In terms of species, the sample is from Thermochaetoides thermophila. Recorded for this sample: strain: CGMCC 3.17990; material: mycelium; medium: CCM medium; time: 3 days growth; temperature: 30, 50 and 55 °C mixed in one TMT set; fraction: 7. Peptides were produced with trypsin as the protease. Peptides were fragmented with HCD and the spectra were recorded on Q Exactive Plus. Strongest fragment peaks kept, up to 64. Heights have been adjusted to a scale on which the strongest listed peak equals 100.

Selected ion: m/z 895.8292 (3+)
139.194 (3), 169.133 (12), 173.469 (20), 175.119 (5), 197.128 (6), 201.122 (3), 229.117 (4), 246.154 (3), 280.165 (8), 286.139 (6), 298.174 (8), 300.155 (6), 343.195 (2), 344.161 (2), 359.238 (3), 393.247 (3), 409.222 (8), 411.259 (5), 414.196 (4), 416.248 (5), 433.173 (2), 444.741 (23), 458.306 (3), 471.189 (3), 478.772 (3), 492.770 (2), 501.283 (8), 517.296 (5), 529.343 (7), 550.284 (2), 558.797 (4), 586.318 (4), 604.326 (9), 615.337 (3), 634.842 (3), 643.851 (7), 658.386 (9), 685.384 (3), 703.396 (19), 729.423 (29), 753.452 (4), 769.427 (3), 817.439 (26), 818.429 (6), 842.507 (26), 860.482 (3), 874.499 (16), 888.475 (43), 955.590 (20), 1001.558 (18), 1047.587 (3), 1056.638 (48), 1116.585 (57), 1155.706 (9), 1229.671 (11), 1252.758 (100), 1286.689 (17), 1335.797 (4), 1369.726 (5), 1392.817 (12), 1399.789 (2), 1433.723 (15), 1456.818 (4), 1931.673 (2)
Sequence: (tmt)-WTSVNALDLGM(ox)PVTLIAEAVLAR (99%)
Molecular formula: C118[13C]4H202N29[15N]O35S
Calculated mass: 2684.4774 Da
Precursor error: -4.3 ppm
Share of listed intensity explained: 84%
Backbone bonds with an ion: 22 of 22
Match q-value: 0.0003
From protein: 6-phosphogluconate dehydrogenase, decarboxylating (CTHT_0060270, G0SEZ8)
Location: 303-325
Observed mass: 2684.466 Da
Order taken from the database: none
Annotated peaks: y12 (1252.758), b8 (1116.585), y10 (1056.638), b6 (888.475), y7 (729.423), b5 (817.439), y8 (842.507), y9 (955.590), b4 (703.396), b7 (1001.558), b10 (1286.689), p-CH4SO+++ (874.499), b11 (1433.723), internal PV-CO (169.133), y14-CH4SO (1392.817), b9 (1229.671), y11 (1155.706), b3 (604.326), y6 (658.386), internal PVT-H2O (280.165), internal PVT (298.174), y5 (529.343), internal DLG (286.139), internal PV (197.128), internal ALD (300.155), y1 (175.119), b11-CH4SO (1369.726), b2 (517.296), internal PVTL (411.259), b1 (416.248), internal NALD (414.196), internal LD (229.117), y13-CH4SO (1335.797), b3-H2O (586.318), y14 (1456.818), y3 (359.238), internal VT (201.122), a6 (860.482), y4 (458.306), b4-H2O (685.384), y2 (246.154), internal DLGM(ox) (433.173), y13 (1399.789), internal M(ox)PV (344.161)